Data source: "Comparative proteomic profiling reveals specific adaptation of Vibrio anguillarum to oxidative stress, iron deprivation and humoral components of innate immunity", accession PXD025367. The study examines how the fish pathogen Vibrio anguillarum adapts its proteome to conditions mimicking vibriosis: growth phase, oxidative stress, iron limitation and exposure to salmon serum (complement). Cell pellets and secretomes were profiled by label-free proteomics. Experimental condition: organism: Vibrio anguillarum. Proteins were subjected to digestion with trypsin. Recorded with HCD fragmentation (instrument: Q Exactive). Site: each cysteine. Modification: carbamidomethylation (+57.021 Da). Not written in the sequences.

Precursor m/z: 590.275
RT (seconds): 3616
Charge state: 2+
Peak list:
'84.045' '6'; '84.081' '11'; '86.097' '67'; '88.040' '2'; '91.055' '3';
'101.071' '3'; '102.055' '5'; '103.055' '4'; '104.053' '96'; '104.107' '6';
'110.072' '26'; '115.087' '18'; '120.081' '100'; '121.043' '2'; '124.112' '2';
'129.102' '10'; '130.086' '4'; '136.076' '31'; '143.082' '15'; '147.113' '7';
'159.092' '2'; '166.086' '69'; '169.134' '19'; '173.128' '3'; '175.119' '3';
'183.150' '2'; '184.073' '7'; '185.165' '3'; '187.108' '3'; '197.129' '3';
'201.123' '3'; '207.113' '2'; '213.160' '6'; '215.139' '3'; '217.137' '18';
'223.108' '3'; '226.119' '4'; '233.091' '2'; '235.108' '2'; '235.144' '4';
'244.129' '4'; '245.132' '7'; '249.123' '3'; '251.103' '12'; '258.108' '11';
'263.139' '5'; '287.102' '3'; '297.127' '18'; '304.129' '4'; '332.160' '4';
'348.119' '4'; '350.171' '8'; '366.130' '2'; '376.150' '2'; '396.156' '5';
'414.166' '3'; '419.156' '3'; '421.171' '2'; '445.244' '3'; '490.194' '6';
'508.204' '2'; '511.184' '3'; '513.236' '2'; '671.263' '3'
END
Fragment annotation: Imm-L/I 86.10, Imm-D 88.04, Imm-M 104.05, a2 115.09, Imm-F 120.08, Imm-Y 136.08, b2 143.08, y1 166.09, internal-VL-CO 185.17, internal-VL 213.16, internal-LM-CO 217.14, internal-YS-CO 223.11, internal-YS-H2O 233.09, internal-YV-CO 235.14, internal-LM 245.13, internal-YS 251.10, b3 258.11, internal-YV 263.14, y2 297.13, internal-SYV-H2O 332.16, internal-DYS-H2O 348.12, internal-SYV 350.17, internal-DYS 366.13, internal-YSY-H2O 396.16, internal-YSY 414.17, b4 421.17, b5-H2O 490.19, b5 508.20, internal-YSYV 513.24, b6 671.26
Peptide: AADYSYVLMF
Certainty: 99%
Not ruled out: nothing close
Molecular formula: C56H78N10O16S; Share of listed intensity explained: 76%; Bond coverage: 7 of 9; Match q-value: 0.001; Precursor neutral mass: 1178.535 Da; Specificity: one end was not made by the enzyme